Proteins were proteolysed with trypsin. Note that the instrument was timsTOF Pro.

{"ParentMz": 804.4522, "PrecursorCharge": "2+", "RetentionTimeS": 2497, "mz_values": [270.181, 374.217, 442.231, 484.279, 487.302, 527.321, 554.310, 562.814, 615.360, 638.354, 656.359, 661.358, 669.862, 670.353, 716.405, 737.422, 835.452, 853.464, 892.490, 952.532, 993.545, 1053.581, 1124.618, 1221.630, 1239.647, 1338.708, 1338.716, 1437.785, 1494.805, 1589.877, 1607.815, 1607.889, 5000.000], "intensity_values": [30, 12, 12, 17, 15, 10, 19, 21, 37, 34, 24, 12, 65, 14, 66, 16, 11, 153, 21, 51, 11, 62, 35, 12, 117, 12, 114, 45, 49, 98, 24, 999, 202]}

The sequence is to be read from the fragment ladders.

Precursor m/z 804.4522 at 2+ works out to 1606.890 Da neutral mass.

The y series is read from the C-terminus and starts from water plus a proton (19.018):
y(n) 374.217: +355.199 = a stretch of undetermined residues
y(n) 487.302: +113.085 = L/I
y(n) 615.360: +128.058 = Q
y(n) 716.405: +101.045 = T
y(n) 853.464: +137.059 = H
y(n) 952.532: +99.068 = V
y(n) 1053.581: +101.049 = T
y(n) 1124.618: +71.037 = A
y(n) 1239.647: +115.029 = D
y(n) 1338.716: +99.069 = V
y(n) 1437.785: +99.069 = V
y(n) 1494.805: +57.020 = G
From the end of the y ladder to the whole peptide (MH+): 113.09 = L/I

b ladder from the N-terminus, baseline proton = 1.007:
b(n) 270.181: +269.174 = a mass that would fit L/I + R
b(n) 484.279: +214.098 = a mass that would fit D + V
b(n) 656.359: +172.080 = a mass that would fit A + T
b(n) 892.490: +236.131 = a mass that would fit H + V
b(n) 993.545: +101.055 = T

Result: LGVVDATVHTQL{355.199}, incomplete where a mass is shown. Any L could be I.

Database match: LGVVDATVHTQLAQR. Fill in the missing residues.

355.199 = AQR (calculated 355.197)
Its calculated mass is 1606.879 Da, and the precursor gives 1606.890.

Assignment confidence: very likely
Other candidates: LGVVDATVHTQIAQR (long shot)
Peak annotations, assuming the first: {"270.181": "b3", "374.217": "y3", "484.279": "b5", "487.302": "y4", "562.814": "y10++", "615.360": "y5", "638.354": "b7-H2O", "656.359": "b7", "669.862": "y12++", "716.405": "y6", "737.422": "b8-H2O", "835.452": "y7-H2O", "853.464": "y7", "892.490": "b9", "952.532": "y8", "993.545": "b10", "1053.581": "y9", "1124.618": "y10", "1221.630": "y11-H2O", "1239.647": "y11", "1338.716": "y12", "1437.785": "y13", "1494.805": "y14", "1607.889": "precursor"}